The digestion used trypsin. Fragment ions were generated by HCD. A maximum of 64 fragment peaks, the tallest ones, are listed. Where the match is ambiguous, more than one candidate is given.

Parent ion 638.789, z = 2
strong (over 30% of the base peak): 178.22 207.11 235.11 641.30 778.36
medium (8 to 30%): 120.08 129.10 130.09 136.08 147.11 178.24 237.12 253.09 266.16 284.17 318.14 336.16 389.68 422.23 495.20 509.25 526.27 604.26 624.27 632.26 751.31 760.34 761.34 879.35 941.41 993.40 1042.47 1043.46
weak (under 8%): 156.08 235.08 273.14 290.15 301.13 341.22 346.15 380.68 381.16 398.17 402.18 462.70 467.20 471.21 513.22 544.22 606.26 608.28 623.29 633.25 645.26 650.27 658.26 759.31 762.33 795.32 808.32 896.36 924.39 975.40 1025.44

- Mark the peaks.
  * 147.11 = y(1) +K
* 284.17 = y(2) +H
* 526.27 = y(5) +GAN
* 641.30 = y(6) +D
* 778.36 = y(7) +H
* 389.68 = y(7)²⁺
* 941.41 = y(8) +Y
* 471.21 = y(8)²⁺
* 1042.47 = y(9) +T
* 235.11 = b(2) +SF
* 336.16 = b(3) +T
* 751.31 = b(6) +YHD
* 808.32 = b(7) +G
* 993.40 = b(9) +AN
* 129.10 = y(1)-H2O
* 130.09 = y(1)-NH3
* 266.16 = y(2)-H2O
* 509.25 = y(5)-NH3
* 623.29 = y(6)-H2O
* 624.27 = y(6)-NH3
* 761.34 = y(7)-NH3
* 380.68 = y(7)-H2O²⁺
* 924.39 = y(8)-NH3
* 462.70 = y(8)-NH3²⁺
* 1025.44 = y(9)-NH3
* 318.14 = b(3)-H2O
* 975.40 = b(9)-H2O
* 207.11 = a(2)
* 253.09 = int(HD)
* 273.14 = int(YH-CO)
* 301.13 = int(YH)
* 402.18 = int(TYH)
* 120.08 = imm. F
* 136.08 = imm. Y

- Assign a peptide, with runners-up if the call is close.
  SFTYHDGANHK (very high)